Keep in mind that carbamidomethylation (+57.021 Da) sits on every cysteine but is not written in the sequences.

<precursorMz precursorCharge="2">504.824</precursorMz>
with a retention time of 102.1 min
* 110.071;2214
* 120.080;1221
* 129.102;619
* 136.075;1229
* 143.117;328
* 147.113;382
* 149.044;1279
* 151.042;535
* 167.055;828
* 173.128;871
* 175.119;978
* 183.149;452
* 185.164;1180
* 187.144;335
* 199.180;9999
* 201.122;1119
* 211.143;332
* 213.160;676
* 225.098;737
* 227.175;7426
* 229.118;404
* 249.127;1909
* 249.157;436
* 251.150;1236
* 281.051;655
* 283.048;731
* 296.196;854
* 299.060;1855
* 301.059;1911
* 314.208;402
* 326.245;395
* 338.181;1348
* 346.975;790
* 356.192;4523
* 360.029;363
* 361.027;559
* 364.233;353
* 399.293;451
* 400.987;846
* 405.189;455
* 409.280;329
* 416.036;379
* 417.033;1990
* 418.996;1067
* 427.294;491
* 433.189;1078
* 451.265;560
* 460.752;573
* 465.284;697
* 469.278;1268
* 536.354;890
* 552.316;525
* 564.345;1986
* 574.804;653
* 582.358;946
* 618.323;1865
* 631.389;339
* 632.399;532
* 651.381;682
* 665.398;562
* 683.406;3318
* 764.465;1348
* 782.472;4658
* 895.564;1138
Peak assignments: 356.192 is y3 +HSL; 469.278 is y4 +L; 582.358 is y5 +L; 683.406 is y6 +T; 782.472 is y7 +V; 895.564 is y8 +L; 227.175 is b2 +IL; 326.245 is b3 +V; 427.294 is b4 +T; 201.122 is y2-H2O; 338.181 is y3-H2O; 451.265 is y4-H2O; 564.345 is y5-H2O; 665.398 is y6-H2O; 764.465 is y7-H2O; 409.280 is b4-H2O; 199.180 is a2; 399.293 is a4; 185.164 is int. LV-CO; 213.160 is int. LV; 225.098 is int. HS; 251.150 is int. LH; 296.196 is int. LVT-H2O; 314.208 is int. LVT; 364.233 is int. LLH; 465.284 is int. TLLH; 110.071 is immonium H
Assignment: ILVTLLHSL
Match confidence: 0.99
Next best: none in contention
Molecular formula: C48H85N11O12 | Calculated monoisotopic mass: 1007.6379 Da | Share of listed intensity explained: 62% | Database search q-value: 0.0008 | Measured neutral mass: 1007.633 Da | Cleavage: one end was not made by the enzyme

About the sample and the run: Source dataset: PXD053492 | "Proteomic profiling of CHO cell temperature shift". Source organism: Cricetulus griseus. Sample details: strain: CHO-K1 (monoclonal antibody producing); material: cells; medium: SFM-II; treatment: temperature shift to 31 °C. For digestion, trypsin was used. Fragmentation: HCD; instrument: Orbitrap Eclipse.